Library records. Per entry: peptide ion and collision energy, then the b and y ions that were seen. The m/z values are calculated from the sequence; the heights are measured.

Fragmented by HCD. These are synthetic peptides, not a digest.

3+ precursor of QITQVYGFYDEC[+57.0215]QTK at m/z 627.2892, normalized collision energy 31
- 147.11 33 y1
- 242.15 13 b2
- 248.16 16 y2
- 268.63 4 y4++
- 333.15 5 y5++
- 343.20 18 b3
- 376.22 12 y3
- 390.66 1 y6++
- 471.26 26 b4
- 472.19 14 y7++
- 536.25 41 y4
- 545.73 2 y8++
- 570.32 33 b5
- 665.29 38 y5
- 733.39 8 b6
- 780.32 100 y6
- 790.41 25 b7
- 937.48 3 b8
- 943.38 68 y7
- 1090.45 9 y8
- 1147.47 25 y9
- 1310.54 6 y10
- 1409.60 2 y11

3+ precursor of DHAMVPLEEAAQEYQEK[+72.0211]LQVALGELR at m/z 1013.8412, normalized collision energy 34
- 175.12 43 y1
- 253.09 29 b2
- 288.20 46 y2
- 324.13 47 b3
- 417.25 11 y3
- 447.21 6 b8++
- 455.17 78 b4
- 474.27 67 y4
- 511.73 15 b9++
- 547.25 8 b10++
- 554.24 100 b5
- 582.77 8 b11++
- 587.35 39 y5
- 658.39 99 y6
- 711.32 7 b13++
- 757.46 67 y7
- 764.38 18 b7
- 885.52 74 y8
- 893.42 21 b8
- 998.60 70 y9
- 1022.46 25 b9
- 1093.50 15 b10
- 1164.54 24 b11
- 1198.72 43 y10
- 1292.59 18 b12
- 1327.76 50 y11
- 1421.64 16 b13
- 1455.82 25 y12
- 1618.88 13 y13

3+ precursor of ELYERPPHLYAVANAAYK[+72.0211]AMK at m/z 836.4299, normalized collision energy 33
- 147.11 17 y1
- 243.13 26 b2
- 278.15 15 y2
- 349.19 17 y3
- 394.70 15 b6++
- 406.20 4 b3
- 443.23 12 b7++
- 511.76 100 b8++
- 549.31 38 y4
- 568.30 49 b9++
- 649.83 49 b10++
- 685.35 63 b11++
- 691.34 30 b5
- 712.37 28 y5
- 734.88 11 b12++
- 770.40 7 b13++
- 783.41 21 y6
- 827.42 9 b14++
- 854.44 22 y7
- 862.94 11 b15++
- 898.46 8 b16++
- 908.97 4 y16++
- 968.49 30 y8
- 1022.51 39 b8
- 1039.52 57 y9
- 1051.55 4 y18++
- 1133.08 8 y19++
- 1135.59 8 b9
- 1138.59 25 y10
- 1209.63 21 y11
- 1298.65 4 b10
- 1372.69 16 y12
- 1468.76 4 b12

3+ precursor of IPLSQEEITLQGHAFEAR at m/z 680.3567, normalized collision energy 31
- 175.12 24 y1
- 188.10 2 y3++
- 211.14 100 b2
- 246.16 61 y2
- 297.16 1 y5++
- 324.23 10 b3
- 365.69 24 y6++
- 375.20 10 y3
- 394.20 17 y7++
- 411.26 8 b4
- 458.23 12 y8++
- 514.77 8 y9++
- 522.27 29 y4
- 539.32 5 b5
- 565.29 13 y10++
- 593.30 32 y5
- 621.83 10 y11++
- 668.36 8 b6
- 686.35 21 y12++
- 723.88 7 b13++
- 730.36 25 y6
- 750.88 18 y13++
- 759.40 2 b14++
- 787.38 64 y7
- 797.40 16 b7
- 814.90 10 y14++
- 858.42 50 y15++
- 897.46 5 b16++
- 910.49 6 b8
- 914.96 20 y16++
- 915.44 75 y8
- 963.49 15 y17++
- 1011.54 7 b9
- 1028.53 17 y9
- 1124.62 2 b10
- 1129.57 30 y10
- 1242.66 12 y11
- 1252.68 1 b11
- 1309.70 1 b12
- 1371.70 6 y12
- 1500.74 6 y13
- 1628.80 1 y14

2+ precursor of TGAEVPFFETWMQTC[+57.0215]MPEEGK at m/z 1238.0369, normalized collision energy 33
- 147.11 9 y1
- 159.08 33 b2
- 204.13 15 y2
- 230.11 55 b3
- 333.18 11 y3
- 359.16 100 b4
- 458.22 15 b5
- 462.22 5 y4
- 559.27 93 y5
- 690.31 17 y6
- 850.34 14 y7
- 951.39 23 y8
- 1079.45 13 y9
- 1210.49 18 y10
- 1396.57 13 y11
- 1497.62 11 y12
- 1626.66 6 y13

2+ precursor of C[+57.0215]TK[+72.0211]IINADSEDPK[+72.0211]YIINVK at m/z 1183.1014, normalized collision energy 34
- 147.11 15 y1
- 246.18 12 y2
- 360.22 40 y3
- 473.31 42 y4
- 586.39 29 y5
- 689.37 8 y11++
- 749.46 28 y6
- 1046.62 100 y8
- 1161.65 12 y9
- 1377.73 13 y11
- 1492.75 9 y12
- 1563.79 10 y13
- 1677.83 20 y14
- 1790.92 19 y15

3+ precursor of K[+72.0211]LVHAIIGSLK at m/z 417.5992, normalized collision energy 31
- 147.11 79 y1
- 259.17 5 y5++
- 260.20 31 y2
- 275.67 68 b4++
- 311.19 47 b5++
- 314.21 35 b2
- 315.71 5 y6++
- 347.23 13 y3
- 367.73 10 b6++
- 404.25 62 y4
- 413.28 18 b3
- 419.76 45 y8++
- 452.78 2 b8++
- 469.30 36 y9++
- 517.33 100 y5
- 525.84 25 y10++
- 550.33 45 b4
- 621.37 57 b5
- 630.42 33 y6
- 701.46 41 y7
- 734.46 47 b6
- 838.51 1 y8
- 904.56 7 b8
- 991.59 5 b9

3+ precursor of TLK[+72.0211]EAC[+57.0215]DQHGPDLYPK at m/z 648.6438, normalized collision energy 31
- 147.11 14 y1
- 215.14 15 b2
- 244.17 100 y2
- 395.21 1 y7++
- 407.23 11 y3
- 415.26 8 b3
- 445.70 4 b7++
- 463.74 3 y8++
- 509.73 2 b8++
- 520.31 9 y4
- 527.77 1 y9++
- 544.30 1 b4
- 585.28 2 y10++
- 732.39 3 y6
- 775.37 1 b6
- 789.41 11 y7
- 926.47 3 y8
- 1018.45 1 b8
- 1054.53 1 y9
- 1155.51 1 b9
- 1169.56 1 y10

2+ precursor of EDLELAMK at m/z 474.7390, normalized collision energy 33
- 147.11 100 y1
- 245.08 28 b2
- 278.15 88 y2
- 296.16 8 y5++
- 349.19 96 y3
- 358.16 13 b3
- 462.27 99 y4
- 591.32 86 y5
- 704.40 35 y6
- 819.43 18 y7

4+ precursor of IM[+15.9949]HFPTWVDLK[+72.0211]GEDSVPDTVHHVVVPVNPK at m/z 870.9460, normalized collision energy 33
- 147.11 41 y1
- 244.17 64 y2
- 358.21 46 y3
- 554.33 55 y5
- 572.27 18 b9++
- 663.39 20 y12++
- 769.43 81 y14++
- 818.96 18 y15++
- 851.53 17 y8
- 979.51 100 y26+++
- 984.51 26 y18++
- 988.59 18 y9
- 1013.02 58 y19++
- 1143.53 23 b9
- 1276.67 26 y23++

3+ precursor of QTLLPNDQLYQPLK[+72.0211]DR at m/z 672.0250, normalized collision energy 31
- 175.12 54 y1
- 230.11 19 b2
- 245.63 2 y3++
- 290.15 11 y2
- 302.18 4 y4++
- 343.20 10 b3
- 350.70 24 y5++
- 414.73 3 y6++
- 456.28 25 b4
- 490.26 18 y3
- 553.33 1 b5
- 603.35 7 y4
- 700.40 100 y5
- 782.40 3 b7
- 828.46 35 y6
- 910.46 18 b8
- 991.52 48 y7
- 1104.60 7 y8
- 1314.67 1 b11